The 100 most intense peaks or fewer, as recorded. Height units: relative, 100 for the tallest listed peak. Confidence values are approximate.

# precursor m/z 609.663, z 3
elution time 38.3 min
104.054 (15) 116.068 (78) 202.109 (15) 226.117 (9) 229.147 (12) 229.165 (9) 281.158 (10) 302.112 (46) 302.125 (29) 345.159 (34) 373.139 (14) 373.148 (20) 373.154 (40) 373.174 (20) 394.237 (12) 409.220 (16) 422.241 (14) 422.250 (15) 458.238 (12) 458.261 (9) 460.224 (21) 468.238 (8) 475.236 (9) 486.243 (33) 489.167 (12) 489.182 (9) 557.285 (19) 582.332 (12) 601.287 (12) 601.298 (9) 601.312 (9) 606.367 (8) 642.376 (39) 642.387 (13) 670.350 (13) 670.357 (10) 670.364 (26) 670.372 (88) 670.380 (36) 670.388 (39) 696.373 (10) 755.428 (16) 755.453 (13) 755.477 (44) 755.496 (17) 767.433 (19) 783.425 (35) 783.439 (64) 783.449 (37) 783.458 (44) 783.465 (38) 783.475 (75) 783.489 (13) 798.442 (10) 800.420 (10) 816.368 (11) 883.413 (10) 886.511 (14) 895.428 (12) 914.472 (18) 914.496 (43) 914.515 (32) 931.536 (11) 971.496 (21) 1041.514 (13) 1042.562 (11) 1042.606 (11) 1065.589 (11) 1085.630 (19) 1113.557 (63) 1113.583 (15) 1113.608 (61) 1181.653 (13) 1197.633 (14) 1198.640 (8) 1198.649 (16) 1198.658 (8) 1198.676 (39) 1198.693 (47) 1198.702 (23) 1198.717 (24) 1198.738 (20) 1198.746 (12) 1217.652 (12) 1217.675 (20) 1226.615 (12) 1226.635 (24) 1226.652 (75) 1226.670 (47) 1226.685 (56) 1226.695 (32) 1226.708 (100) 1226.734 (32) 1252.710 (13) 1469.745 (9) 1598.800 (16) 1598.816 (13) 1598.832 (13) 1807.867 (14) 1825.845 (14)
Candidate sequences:
* RMATPLLMQALPM(ox)GALP (near certain)
Chemical formula: C80H139N21O21S3; Calculated mass: 1825.9617 Da; Bonds covered: 10 of 16; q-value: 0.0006; Source protein: HLA class II histocompatibility antigen gamma chain (CD74, P04233); Neutral mass: 1825.967 Da; Residues the ladder does not order: R1-T4, P12-A15
Peak labels:
  670.37 b6
  116.07 y1
  1226.67 b11
  783.46 b7
  914.50 b8
  1198.68 a11
  642.38 a6
  460.22 b4
  557.29 b5
  104.05 Imm-M
  1113.58 b10
  755.45 a7
  1598.82 b15
  229.15 y2
  1042.56 b9
  601.30 y6

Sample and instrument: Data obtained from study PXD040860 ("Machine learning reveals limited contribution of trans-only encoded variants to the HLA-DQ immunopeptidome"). The sample originates from Homo sapiens. Sample details: run type: fraction series; strain: IHW09023; material: HLA-homozygous B lymphoblastoid cells; medium: RPMI with 15% fetal bovine serum and sodium pyruvate; extract: HLA-DQ-bound peptides (SPVL3 antibody affinity eluate); fraction: RP-HPLC fraction 26. No enzymatic digestion preceded the measurement of these peptides. The mass spectrometer was TripleTOF 5600.